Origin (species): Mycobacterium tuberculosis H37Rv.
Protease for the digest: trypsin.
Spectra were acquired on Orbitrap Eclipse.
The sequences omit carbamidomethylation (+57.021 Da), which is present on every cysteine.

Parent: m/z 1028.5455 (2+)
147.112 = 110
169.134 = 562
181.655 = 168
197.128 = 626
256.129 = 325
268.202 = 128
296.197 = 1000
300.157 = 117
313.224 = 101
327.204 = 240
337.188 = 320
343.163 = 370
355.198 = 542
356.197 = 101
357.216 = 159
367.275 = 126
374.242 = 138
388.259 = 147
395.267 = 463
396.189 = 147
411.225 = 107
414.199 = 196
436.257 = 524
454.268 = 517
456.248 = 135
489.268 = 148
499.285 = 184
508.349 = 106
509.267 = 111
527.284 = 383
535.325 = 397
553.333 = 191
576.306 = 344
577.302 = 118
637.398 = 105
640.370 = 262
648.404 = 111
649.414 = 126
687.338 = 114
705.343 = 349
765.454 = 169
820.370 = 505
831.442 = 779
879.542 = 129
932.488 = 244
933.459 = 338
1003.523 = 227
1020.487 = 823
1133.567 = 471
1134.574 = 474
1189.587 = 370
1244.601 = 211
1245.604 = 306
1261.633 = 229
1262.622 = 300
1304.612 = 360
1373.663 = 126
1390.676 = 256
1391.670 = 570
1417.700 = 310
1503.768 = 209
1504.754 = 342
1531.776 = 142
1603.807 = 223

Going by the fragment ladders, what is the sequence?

For precursor m/z 1028.5455 and charge 2+: neutral mass 2055.076 Da.

y-ion ladder, read starting at the C-terminus, from H2O plus a proton (19.018):
y1 147.112: +128.094 = K
y3 374.242: +227.130 = maybe A + R, or L/I + N, or Q + V; order not shown
y4 489.268: +115.026 = D
y5 576.306: +87.038 = S
y6 705.343: +129.037 = E
y7 820.370: +115.027 = D
y8 933.459: +113.089 = L/I
y9 1020.487: +87.028 = S
y10 1133.567: +113.080 = L/I
y11 1261.633: +128.066 = Q
y12 1390.676: +129.043 = E
y13 1503.768: +113.092 = L/I
From the final y ion to the full peptide (MH+): 552.32 = a gap of unknown composition

The b ions, taken from the N-terminus, build up from a proton (1.007):
b 256.129: +255.122 = a gap of unknown composition
b 355.198: +99.069 = V
b 454.268: +99.070 = V
b 553.333: +99.065 = V

From these steps alone: [255.122]VVVLEQLSLDESD[227.130]K. I and L are not distinguished.

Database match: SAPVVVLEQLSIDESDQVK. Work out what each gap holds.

SAP weighs 255.122, for the gap of 255.122.
QV weighs 227.127, for the gap of 227.130.
Calculated mass 2055.074 Da; observed 2055.076 Da.

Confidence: very high, 99%
Matched peaks: y1 = 147.112, int PV-CO = 169.134, int PV = 197.128, b3 = 256.129, int PVV = 296.197, a4 = 327.204, b4-H2O = 337.188, b4 = 355.198, y3-NH3 = 357.216, y3 = 374.242, int PVVV = 395.267, b5-H2O = 436.257, b5 = 454.268, y4 = 489.268, int PVVVL = 508.349, b6-H2O = 535.325, b6 = 553.333, y5 = 576.306, int PVVVLE = 637.398, b7-H2O = 648.404, y6-H2O = 687.338, y6 = 705.343, y7 = 820.370, y8 = 933.459, y9 = 1020.487, y10 = 1133.567, y10 iso1 = 1134.574, y11-NH3 = 1244.601, y11-NH3 iso1 = 1245.604, y11 = 1261.633, y12-NH3 = 1373.663, y12 = 1390.676, y13 = 1503.768
Further peaks fit a co-eluting peptide: GGIDLAILDGEATPTGGMGIAK (2+, m/z 1029.03): b4 = 343.163, y4 = 388.259, b5 = 456.248, b6 = 527.284, b7 = 640.370, y9 = 831.442, y10 = 932.488, y11 = 1003.523, y13 = 1189.587, y14 = 1304.612, y15 = 1417.700